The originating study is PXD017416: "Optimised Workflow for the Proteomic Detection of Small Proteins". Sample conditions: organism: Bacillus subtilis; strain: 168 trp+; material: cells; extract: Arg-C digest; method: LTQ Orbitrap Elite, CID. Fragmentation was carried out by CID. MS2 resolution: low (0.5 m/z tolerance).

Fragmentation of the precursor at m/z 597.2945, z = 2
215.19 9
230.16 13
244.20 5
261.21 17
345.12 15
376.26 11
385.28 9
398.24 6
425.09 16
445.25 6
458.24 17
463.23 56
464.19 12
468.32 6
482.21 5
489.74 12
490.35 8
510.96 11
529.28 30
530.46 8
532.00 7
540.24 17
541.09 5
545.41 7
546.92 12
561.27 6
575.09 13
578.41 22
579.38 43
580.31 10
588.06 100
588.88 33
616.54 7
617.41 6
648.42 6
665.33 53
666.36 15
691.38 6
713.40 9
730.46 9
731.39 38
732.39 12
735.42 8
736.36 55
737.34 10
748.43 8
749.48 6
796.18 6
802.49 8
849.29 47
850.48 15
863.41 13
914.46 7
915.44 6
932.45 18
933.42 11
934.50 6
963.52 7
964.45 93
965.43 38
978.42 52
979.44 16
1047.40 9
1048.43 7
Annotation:
261.21 y2+ +NK
463.23 y4+ +AM
578.41 y5+ +N[Deamidated]
665.33 y6+ +S
736.36 y7+ +A
849.29 y8+ +L
964.45 y9+ +D
546.92 y10++ +K
230.16 b2+ +TK
345.12 b3+ +D
458.24 b4+ +L
529.28 b5+ +A
731.39 b7+ +SN[Deamidated]
802.49 b8+ +A
1047.40 b10+ +MN
244.20 y2-NH3+
445.25 y4-H2O+
561.27 y5-NH3+
648.42 y6-NH3+
713.40 b7-H2O+
588.06 precursor-H2O++
464.19 y4+ iso1
530.46 b5+ iso1
666.36 y6+ iso1
732.39 b7+ iso1
737.34 y7+ iso1
850.48 y8+ iso1
965.43 y9+ iso1
1048.43 b10+ iso1
ID: TKDLASN[Deamidated]AMNK 98%
PTMs: deamidation on N7
Chemical formula: C48H84N14O19S
Mass error: -1.1 ppm
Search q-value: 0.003
Residues the ladder does not order: none